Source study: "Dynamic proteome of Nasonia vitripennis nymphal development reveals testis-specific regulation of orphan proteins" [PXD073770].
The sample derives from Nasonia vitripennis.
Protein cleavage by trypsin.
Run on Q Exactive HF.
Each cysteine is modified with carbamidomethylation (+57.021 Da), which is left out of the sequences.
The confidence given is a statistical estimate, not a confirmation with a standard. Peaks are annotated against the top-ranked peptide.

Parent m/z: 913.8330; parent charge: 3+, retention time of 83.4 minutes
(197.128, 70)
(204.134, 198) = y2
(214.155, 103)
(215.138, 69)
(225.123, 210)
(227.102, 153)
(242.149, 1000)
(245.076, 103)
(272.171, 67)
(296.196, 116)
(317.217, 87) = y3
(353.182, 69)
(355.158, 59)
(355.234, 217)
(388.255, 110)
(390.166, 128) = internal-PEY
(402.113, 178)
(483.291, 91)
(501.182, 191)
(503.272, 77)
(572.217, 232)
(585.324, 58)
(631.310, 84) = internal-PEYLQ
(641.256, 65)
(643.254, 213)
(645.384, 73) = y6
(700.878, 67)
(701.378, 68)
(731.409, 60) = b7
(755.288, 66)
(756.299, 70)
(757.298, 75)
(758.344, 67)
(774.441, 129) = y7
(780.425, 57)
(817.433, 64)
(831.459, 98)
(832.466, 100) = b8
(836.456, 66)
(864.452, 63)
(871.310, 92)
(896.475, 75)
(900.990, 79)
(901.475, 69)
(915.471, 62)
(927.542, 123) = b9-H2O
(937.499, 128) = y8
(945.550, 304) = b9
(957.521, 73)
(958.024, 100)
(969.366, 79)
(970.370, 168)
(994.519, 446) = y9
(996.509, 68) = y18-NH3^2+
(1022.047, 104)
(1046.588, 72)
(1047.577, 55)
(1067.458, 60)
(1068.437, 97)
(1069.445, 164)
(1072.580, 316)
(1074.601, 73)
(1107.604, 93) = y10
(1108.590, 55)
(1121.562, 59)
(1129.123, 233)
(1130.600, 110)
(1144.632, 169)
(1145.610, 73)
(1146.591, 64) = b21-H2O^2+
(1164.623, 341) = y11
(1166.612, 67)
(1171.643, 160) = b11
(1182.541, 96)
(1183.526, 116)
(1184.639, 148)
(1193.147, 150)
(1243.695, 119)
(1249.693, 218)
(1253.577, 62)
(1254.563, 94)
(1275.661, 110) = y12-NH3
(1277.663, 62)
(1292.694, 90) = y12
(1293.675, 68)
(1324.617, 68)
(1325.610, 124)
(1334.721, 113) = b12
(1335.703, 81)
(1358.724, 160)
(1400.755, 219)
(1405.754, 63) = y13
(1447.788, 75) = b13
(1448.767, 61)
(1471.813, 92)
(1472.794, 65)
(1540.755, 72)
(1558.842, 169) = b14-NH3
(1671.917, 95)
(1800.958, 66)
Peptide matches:
1. GLPVHVQTLPEYLQGLGYETNLIGK, secure, 99%
Chemical formula: C126H199N31O37; Precursor mass error: +4.7 ppm; Share of listed intensity explained: 26%; Cleavages seen: 14 of 24; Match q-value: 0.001; From protein: Sulfatase N-terminal domain-containing protein (100120251, A0A7M7Q5W6); Precursor neutral mass: 2738.477 Da